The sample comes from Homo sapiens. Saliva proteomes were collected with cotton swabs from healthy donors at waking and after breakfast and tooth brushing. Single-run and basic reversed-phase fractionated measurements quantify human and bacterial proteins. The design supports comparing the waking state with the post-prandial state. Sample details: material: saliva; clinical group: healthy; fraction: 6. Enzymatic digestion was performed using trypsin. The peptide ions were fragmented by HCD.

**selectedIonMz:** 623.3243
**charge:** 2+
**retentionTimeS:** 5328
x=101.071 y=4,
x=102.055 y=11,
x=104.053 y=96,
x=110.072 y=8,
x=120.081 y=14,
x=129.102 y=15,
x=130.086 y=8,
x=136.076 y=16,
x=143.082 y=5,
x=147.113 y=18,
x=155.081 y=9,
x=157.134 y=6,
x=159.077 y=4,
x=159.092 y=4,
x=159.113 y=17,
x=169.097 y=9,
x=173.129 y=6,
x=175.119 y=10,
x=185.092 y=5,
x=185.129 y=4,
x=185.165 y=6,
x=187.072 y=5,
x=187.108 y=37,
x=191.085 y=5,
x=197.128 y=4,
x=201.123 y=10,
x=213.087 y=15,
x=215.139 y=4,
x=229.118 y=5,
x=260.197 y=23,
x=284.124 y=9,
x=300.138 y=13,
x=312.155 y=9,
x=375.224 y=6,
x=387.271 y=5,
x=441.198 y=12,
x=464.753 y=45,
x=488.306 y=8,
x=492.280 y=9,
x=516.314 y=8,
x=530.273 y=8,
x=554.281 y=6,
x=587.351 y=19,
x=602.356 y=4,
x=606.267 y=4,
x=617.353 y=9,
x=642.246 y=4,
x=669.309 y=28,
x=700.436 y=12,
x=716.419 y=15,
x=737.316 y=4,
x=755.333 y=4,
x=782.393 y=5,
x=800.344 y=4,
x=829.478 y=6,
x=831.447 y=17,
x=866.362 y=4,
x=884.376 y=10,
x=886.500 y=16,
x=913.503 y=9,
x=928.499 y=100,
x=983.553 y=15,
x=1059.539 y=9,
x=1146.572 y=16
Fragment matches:
* 147.113 = y1 +K
* 260.197 = y2 +L
* 375.224 = y3 +N(+0.98)
* 488.306 = y4 +L
* 617.353 = y5 +E
* 716.419 = y6 +V
* 831.447 = y7 +D
* 928.499 = y8 +P
* 464.753 = y8(2+)
* 1059.539 = y9 +M
* 530.273 = y9(2+)
* 1146.572 = y10 +S
* 187.108 = b2 +VS
* 129.102 = y1-H2O
* 130.086 = y1-NH3
* 169.097 = b2-H2O
* 300.138 = b3-H2O
* 159.113 = a2
* 185.092 = internal PD-CO
* 201.123 = internal VE-CO
* 213.087 = internal PD
* 229.118 = internal VE
* 312.155 = internal PDV
* 441.198 = internal PDVE
* 554.281 = internal PDVEL
* 669.309 = internal PDVELN(+0.98)
* 102.055 = immonium E
* 104.053 = immonium M
Sequence: VSMPDVELN(+0.98)LK (99%)
Formula: C54H92N12O19S
Precursor error: +1.4 ppm
Share of listed intensity explained: 68%
Bonds covered: 10 of 10
Protein: Neuroblast differentiation-associated protein AHNAK (AHNAK, Q09666)
Residues: 3415-3425
Organism: Homo sapiens
Stretches of unproven order: none